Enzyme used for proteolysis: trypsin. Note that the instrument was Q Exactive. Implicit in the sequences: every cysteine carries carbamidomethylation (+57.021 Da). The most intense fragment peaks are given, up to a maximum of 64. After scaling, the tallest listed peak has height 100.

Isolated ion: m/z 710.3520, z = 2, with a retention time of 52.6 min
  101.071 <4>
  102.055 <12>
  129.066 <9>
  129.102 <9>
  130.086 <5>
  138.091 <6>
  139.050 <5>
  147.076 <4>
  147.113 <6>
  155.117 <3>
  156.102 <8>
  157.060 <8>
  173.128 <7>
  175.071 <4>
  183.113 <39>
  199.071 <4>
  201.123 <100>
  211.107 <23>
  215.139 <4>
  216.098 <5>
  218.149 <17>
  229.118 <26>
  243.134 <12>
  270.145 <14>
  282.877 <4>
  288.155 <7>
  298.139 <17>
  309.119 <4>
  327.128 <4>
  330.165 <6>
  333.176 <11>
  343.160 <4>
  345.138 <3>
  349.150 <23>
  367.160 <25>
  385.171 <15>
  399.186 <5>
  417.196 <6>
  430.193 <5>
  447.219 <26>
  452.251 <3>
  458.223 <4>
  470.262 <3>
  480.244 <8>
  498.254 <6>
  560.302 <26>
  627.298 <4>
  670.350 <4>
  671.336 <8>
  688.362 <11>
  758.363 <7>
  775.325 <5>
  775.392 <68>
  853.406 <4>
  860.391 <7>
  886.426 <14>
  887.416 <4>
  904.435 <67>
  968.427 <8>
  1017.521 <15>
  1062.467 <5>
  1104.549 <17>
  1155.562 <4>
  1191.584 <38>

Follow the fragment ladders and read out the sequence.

The precursor ion at m/z 710.3520 carries charge 2+, so its neutral mass is 1418.689 Da.

y ladder as read from the C-terminus, with water plus a proton (19.018) as the base:
y1 147.113: +128.095 = K
y2 218.149: +71.036 = A
y3 333.176: +115.027 = D
y4 447.219: +114.043 = N
y5 560.302: +113.083 = L/I
y6 688.362: +128.060 = Q
y7 775.392: +87.030 = S
y8 904.435: +129.043 = E
y9 1017.521: +113.086 = L/I
y10 1104.549: +87.028 = S
y11 1191.584: +87.035 = S
Step from the last y ion to MH+: 228.11 = a gap that fits D + L/I, or E + V, or M + P (order open)

b ions in order from the N-terminus, measured from a proton (1.007):
b2 229.118: +228.111 = a gap that fits D + L/I, or E + V, or M + P (order open)
b(n) 860.391: +631.273 = unidentified residues

These steps get as far as {228.111}SSLESQLNDAK, leaving the gaps open. L stands for leucine or isoleucine, which have the same mass.

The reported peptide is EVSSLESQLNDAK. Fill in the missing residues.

EV weighs 228.111, for the gap of 228.111.
Whole peptide: calculated 1418.689 Da, measured 1418.689.

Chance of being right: 0.99
Peak assignments: a2 at 201.12, y7 at 775.39, y8 at 904.44, y11 at 1191.58, b2 at 229.12, y4 at 447.22, y5 at 560.30, b2-H2O at 211.11, b3-H2O at 298.14, y2 at 218.15, y10 at 1104.55, y9 at 1017.52, b4-H2O at 385.17, y8-H2O at 886.43, internal LE at 243.13, a1 at 102.06, y3 at 333.18, y6 at 688.36, y1-H2O at 129.10, internal SS-H2O at 157.06, y6-NH3 at 671.34, a3 at 288.16, y7-NH3 at 758.36, b8 at 860.39, internal SSLE at 417.20, y1 at 147.11, b5-H2O at 498.25, internal SLE at 330.17, y1-NH3 at 130.09, internal SQ at 216.10, y4-NH3 at 430.19, internal SS at 175.07, internal LE-CO at 215.14, y8-NH3 at 887.42, b6-H2O at 627.30, internal LND at 343.16, internal LESQ at 458.22, Q immonium at 101.07, internal SS-CO at 147.08, y6-H2O at 670.35, internal ESQ-H2O at 327.13, internal ESQ at 345.14